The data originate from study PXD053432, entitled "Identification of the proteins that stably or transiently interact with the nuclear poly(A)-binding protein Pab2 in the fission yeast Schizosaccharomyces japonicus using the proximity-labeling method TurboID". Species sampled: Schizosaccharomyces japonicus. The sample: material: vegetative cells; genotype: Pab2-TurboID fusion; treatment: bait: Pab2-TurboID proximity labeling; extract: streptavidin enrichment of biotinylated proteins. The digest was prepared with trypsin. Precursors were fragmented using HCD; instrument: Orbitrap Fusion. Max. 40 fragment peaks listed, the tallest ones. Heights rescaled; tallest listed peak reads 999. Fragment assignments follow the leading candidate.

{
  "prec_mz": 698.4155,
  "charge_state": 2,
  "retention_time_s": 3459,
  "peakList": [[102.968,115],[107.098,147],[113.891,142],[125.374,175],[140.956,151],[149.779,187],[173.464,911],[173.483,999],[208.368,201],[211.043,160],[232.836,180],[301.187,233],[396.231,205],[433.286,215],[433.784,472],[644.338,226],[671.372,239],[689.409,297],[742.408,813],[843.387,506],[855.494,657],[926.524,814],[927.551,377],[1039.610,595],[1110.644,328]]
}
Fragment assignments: 301.187 = y3; 671.372 = y6; 689.409 = precursor-H2O++; 742.408 = y7; 855.494 = y8; 926.524 = y9; 1039.610 = y10; 1110.644 = y11
Peptide candidates:
1. TALALAIAQELGPK - firm
Formula: C63H110N16O19 | Calculated mass: 1394.8133 Da | Mass error: +2.2 ppm | Backbone bonds with an ion: 7 of 13 | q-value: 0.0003 | Protein's organism: Schizosaccharomyces japonicus | Neutral mass: 1394.816 Da